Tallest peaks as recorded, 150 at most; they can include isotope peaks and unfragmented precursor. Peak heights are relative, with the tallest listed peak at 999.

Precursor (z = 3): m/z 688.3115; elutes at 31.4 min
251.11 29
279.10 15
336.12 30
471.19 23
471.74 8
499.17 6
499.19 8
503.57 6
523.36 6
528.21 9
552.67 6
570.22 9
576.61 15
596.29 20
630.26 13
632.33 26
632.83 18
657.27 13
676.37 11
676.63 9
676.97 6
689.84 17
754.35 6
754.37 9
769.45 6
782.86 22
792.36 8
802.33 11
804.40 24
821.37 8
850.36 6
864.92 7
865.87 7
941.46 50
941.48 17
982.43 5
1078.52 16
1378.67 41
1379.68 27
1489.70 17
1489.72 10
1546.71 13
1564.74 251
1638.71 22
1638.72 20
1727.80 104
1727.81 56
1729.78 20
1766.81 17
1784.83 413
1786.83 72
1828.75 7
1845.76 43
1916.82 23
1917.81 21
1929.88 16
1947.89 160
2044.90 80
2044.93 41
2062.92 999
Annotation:
  804.40 y7
  941.46 y8
  1078.52 y9
  632.33 y11++
  1378.67 y12
  754.35 y13++
  1564.74 y14
  782.86 y14++
  1727.80 y15
  576.61 y15+++
  1784.83 y16
  1947.89 y17
  279.10 b2
  336.12 b3
  630.26 b11++
  802.33 b14++
  1845.76 b16
  1916.82 b17
  1489.70 y13-H2O
  1546.71 y14-H2O
  1766.81 y16-H2O
  1929.88 y17-H2O
  850.36 b15-NH3++
  1828.75 b16-NH3
  251.11 a2
  2062.92 p
  632.83 y11++ isotope
  1379.68 y12 isotope
  1917.81 b17 isotope
Match: N(+0.98)YGYGEDGKHHETNLEAK, good, 95%
PTMs: deamidation on N1 | Chemical formula: C88H127N25O33 | Calculated monoisotopic mass: 2061.9028 Da | Explained intensity: 82% | Bond coverage: 13 of 17 | Neutral mass: 2061.913 Da | Order taken from the database: G8-K9, E12-N14, L15-E16

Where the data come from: Protease for the digest: trypsin. Mass spectrometer used: timsTOF HT.